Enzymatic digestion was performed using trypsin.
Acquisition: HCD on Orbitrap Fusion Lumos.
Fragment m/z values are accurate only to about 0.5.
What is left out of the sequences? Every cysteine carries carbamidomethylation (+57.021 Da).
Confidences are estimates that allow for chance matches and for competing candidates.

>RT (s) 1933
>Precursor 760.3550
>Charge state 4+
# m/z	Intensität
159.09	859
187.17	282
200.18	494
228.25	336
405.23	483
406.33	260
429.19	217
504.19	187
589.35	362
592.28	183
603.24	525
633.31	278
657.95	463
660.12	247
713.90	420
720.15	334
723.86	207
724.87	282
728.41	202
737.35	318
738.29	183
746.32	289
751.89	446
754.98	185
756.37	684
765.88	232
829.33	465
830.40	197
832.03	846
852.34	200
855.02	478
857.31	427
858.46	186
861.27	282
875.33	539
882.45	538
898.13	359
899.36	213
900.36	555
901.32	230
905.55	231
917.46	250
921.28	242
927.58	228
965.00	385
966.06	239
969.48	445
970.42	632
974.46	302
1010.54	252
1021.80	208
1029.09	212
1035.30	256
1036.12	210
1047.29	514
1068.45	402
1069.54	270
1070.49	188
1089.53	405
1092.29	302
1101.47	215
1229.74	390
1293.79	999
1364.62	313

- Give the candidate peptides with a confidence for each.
  RINDNSEAPAHLQTDFQMLHQDESNK
Reliability: confident
Competing matches: nothing close

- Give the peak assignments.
  y(5) 592.28
y(6) 720.15
y(7) 857.31
y(7)^2+ 429.19
y(8) 970.42
y(9) 1101.47
y(12)^2+ 746.32
y(14)^2+ 861.27
y(15)^2+ 917.46
y(16)^3+ 657.95
y(17)^2+ 1021.80
y(18)^3+ 713.90
y(19)^3+ 737.35
b(7) 829.33
b(8) 900.36
b(10) 1068.45
b(11)^2+ 603.24
b(12)^2+ 660.12
b(13)^2+ 723.86
b(15)^2+ 832.03
b(16)^2+ 905.55
b(17)^2+ 969.48
b(18)^2+ 1035.30
b(22)^3+ 855.02
b(25)^3+ 965.00
y(14)-NH3^2+ or y(14)-H2O^2+ 852.34
b(7) iso1 830.40
y(7) iso1 858.46
b(8) iso1 901.32
b(10) iso1 1069.54